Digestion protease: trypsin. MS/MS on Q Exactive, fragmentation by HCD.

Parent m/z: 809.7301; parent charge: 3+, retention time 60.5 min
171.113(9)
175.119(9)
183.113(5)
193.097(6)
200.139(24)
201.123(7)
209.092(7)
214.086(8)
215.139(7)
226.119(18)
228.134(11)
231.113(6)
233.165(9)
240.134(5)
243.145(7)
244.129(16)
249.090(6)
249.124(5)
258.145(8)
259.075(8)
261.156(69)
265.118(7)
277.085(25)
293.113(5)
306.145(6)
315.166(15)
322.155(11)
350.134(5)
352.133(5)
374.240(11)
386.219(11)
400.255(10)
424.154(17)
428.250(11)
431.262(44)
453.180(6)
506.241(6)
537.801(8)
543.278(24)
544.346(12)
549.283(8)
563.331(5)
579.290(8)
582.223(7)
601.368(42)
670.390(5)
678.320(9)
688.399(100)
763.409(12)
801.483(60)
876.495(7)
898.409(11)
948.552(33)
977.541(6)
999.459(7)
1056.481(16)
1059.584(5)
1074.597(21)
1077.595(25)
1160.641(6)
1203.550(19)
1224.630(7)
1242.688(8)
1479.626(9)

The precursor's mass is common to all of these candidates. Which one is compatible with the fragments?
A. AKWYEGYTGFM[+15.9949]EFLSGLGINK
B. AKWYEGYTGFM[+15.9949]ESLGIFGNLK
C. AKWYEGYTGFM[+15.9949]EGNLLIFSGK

A
Matches among the b and y ions: 19 for A, 14 for B and 12 for C.

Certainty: high, 99%
Identified fragments: 171.11 [int. GL], 183.11 [b(2)-NH3], 200.14 [b(2)], 201.12 [int. LS], 228.13 [int. IN], 240.13 [int. LSG-H2O], 243.15 [y(2)-H2O], 244.13 [y(2)-NH3], 249.09 [int. M[+15.9949]E-CO], 258.15 [int. LSG], 259.08 [int. M[+15.9949]E-H2O], 261.16 [y(2)], 265.12 [int. YT], 277.09 [int. M[+15.9949]E], 293.11 [int. YE], 306.15 [int. TGF], 315.17 [int. SGLG], 350.13 [int. YEG], 352.13 [int. GFM[+15.9949]], 374.24 [y(3)], 386.22 [b(3)], 424.15 [int. FM[+15.9949]E], 431.26 [y(4)], 453.18 [int. TGFM[+15.9949]], 544.35 [y(5)], 549.28 [b(4)], 601.37 [y(6)], 670.39 [y(7)-H2O], 678.32 [b(5)], 688.40 [y(7)], 801.48 [y(8)], 898.41 [b(7)], 948.55 [y(9)], 999.46 [b(8)], 1056.48 [b(9)], 1059.58 [y(10)-H2O], 1077.60 [y(10)], 1203.55 [b(10)], 1224.63 [y(11)], 1479.63 [b(12)]